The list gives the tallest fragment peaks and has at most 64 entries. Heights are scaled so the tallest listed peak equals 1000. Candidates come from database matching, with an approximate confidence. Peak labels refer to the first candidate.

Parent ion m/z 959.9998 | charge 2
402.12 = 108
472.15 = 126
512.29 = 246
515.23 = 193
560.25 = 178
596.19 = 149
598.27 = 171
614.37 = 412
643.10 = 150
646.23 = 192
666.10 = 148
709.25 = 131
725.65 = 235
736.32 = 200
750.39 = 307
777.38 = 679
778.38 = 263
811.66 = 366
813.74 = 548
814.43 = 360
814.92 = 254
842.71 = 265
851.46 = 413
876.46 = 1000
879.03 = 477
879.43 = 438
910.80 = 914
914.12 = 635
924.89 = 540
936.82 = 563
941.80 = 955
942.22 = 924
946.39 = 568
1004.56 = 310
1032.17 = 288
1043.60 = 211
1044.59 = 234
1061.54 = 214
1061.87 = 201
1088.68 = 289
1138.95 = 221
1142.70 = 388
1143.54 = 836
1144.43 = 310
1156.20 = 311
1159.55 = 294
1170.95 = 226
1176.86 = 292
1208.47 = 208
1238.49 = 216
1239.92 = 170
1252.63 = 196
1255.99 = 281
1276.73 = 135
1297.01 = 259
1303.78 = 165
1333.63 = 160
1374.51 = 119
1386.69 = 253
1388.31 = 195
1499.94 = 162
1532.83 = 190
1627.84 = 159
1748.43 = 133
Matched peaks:
y6 646.23
y7 777.38
y8 876.46
y14 1532.83
b6 515.23
b10 1043.60
b11 1142.70
b13 1386.69
b14 1499.94
b15 1627.84
y4-H2O 402.12
y7 13C 778.38
What it could be: {"LVSSAGWQTLVMILQESG": "probable, 90%"}
Monoisotopic mass: 1917.9870 Da
Precursor error: -1.0 ppm
Cleavages seen: 8 of 17
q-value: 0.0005
Source protein: Nuclear protein localization protein 4 (NPL4, P33755)
Measured neutral mass: 1917.985 Da

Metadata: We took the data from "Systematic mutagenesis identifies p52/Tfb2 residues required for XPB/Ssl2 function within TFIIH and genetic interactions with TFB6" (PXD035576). Source species: Saccharomyces cerevisiae. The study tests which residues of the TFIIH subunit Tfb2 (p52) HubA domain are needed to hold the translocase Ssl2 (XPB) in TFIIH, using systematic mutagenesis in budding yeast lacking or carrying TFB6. Recorded for this sample: material: Rad3-protein A immunoprecipitate (TFIIH) from whole-cell extract; medium: CSM minus leucine; extract: IgG pull-down, TEV elution, trypsin digest. Protein cleavage by trypsin. The instrument in this experiment was Orbitrap Eclipse. Expect fragment mass errors of up to 0.5 m/z.